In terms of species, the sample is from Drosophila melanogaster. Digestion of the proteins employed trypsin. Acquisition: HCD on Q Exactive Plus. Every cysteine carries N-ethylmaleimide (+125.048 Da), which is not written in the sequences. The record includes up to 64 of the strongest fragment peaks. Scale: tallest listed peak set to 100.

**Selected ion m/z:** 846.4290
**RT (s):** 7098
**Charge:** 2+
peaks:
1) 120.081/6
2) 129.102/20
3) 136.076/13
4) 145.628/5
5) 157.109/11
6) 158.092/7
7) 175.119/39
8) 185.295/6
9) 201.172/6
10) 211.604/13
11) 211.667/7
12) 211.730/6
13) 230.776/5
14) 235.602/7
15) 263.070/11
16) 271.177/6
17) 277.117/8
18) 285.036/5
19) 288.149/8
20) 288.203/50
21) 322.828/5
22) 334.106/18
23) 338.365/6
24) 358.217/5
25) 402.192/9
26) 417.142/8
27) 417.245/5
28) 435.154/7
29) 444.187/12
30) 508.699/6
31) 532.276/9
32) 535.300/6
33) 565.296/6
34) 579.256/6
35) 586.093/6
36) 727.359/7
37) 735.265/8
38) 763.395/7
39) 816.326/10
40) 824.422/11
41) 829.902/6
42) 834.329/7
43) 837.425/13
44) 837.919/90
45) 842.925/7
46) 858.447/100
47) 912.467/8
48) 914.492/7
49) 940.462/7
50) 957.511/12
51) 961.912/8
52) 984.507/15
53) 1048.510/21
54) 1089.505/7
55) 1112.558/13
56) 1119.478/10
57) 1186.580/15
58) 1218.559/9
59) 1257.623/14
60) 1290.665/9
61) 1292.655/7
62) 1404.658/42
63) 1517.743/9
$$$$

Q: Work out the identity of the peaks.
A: 175.119: y1+ | 288.203: y2+ | 417.245: y3+ | 1290.665: y11+ | 288.149: b2+ | 402.192: b3+ | 727.359: b6+ | 940.462: b8+ | 1112.558: b10+ | 1404.658: b12+ | 1517.743: b13+ | 157.109: y1-H2O+ | 158.092: y1-NH3+ | 271.177: y2-NH3+ | 912.467: a8+ | 837.425: prec-H2O++ | 837.919: prec-NH3++ | 136.076: immonium Y

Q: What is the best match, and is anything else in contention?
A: RMNPEVNVTAYELR (very strong)
Further peaks fit a co-eluting peptide: M(ox)DATANDVPPEFNVR (2+), giving 263.070: b2+ | 334.106: b3+ | 435.154: b4+ | 535.300: y4+ | 735.265: b7+ | 834.329: b8+ | 858.447: y7+ | 957.511: y8+ | 1186.580: y10+ | 1257.623: y11+